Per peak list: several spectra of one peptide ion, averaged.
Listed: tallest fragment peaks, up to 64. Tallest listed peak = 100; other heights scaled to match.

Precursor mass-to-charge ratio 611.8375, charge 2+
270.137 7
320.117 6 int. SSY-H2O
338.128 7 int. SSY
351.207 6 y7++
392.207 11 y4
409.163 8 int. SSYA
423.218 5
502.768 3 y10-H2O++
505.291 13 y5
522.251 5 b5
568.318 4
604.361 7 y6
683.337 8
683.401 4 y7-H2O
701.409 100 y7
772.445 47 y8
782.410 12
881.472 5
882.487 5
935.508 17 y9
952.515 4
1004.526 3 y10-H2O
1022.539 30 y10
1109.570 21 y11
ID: LSSYAPVISSAK
Probability: 99%
Theoretical neutral mass: 1221.6605 Da
Explained intensity: 86%
Residues whose order the peaks leave open: S9-K12

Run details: In terms of species, the sample is from Zea mays. Peptide fragmentation: CID.